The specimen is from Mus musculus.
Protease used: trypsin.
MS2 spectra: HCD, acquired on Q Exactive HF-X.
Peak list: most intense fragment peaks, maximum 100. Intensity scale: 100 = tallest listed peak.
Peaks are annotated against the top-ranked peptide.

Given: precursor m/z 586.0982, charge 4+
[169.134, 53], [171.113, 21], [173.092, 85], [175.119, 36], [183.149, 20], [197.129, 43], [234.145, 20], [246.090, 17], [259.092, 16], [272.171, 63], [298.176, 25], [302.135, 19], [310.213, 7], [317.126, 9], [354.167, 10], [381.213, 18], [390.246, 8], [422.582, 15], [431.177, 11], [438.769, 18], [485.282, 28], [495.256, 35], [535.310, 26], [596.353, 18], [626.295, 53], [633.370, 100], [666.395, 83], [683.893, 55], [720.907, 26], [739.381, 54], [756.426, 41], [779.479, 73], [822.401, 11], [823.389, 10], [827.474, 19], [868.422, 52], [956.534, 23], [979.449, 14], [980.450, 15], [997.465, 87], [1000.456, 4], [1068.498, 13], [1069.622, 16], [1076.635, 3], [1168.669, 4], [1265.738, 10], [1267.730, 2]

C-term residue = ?
R, arginine.

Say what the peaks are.
| m/z | ion |
|---|---|
| 633.370 | y11++ |
| 666.395 | b6+ |
| 779.479 | b7+ |
| 272.171 | y2+ |
| 683.893 | y12++ |
| 169.134 | internal PV-CO |
| 197.129 | internal PV |
| 175.119 | y1+ |
| 535.310 | y9++ |
| 298.176 | internal PVT |
| 956.534 | y8+ |
| 171.113 | b2+ |
| 438.769 | b8++ |
| 1069.622 | y9+ |
| 422.582 | y11+++ |
| 1265.738 | y11+ |
| 390.246 | b7++ |
| 310.213 | internal LPV |
| 1168.669 | y10+ |
| 1076.635 | b10+ |

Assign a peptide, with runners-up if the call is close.
GLRPLELPVTPVIEQGNKKPR
Probability correct: 99%

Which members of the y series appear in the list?
y1, y2, y8, y9, y10, y11 and y12.

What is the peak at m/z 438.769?
At m/z 438.769 the ion is b8++, which denotes the first 8 residues (GLRPLELP), charge 2+.